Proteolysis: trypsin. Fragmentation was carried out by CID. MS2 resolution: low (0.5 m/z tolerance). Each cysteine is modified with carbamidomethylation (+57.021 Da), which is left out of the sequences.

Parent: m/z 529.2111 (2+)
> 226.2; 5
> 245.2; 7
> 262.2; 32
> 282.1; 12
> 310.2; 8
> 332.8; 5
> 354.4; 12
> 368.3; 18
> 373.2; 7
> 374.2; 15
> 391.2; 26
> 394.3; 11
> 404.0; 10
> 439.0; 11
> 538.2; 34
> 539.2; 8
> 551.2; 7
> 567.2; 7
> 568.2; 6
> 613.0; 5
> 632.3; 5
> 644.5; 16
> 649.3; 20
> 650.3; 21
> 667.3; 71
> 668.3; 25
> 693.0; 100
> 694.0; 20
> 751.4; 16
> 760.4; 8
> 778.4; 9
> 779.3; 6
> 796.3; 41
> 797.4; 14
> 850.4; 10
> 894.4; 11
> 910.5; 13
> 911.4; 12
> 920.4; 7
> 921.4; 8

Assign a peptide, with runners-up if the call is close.
1) M(+15.99)NEEEFDK, firm

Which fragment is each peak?
m/z 538.2: y4
m/z 667.3: y5
m/z 796.3: y6
m/z 910.5: y7
m/z 391.2: b3
m/z 649.3: b5
m/z 911.4: b7
m/z 650.3: y5-NH3
m/z 373.2: b3-H2O
m/z 374.2: b3-NH3
m/z 632.3: b5-NH3
m/z 894.4: b7-NH3
m/z 262.2: y2 or b2
m/z 778.4: b6-H2O or y6-H2O
m/z 539.2: y4 isotope
m/z 668.3: y5 isotope
m/z 797.4: y6 isotope

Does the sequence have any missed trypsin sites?
Zero missed sites.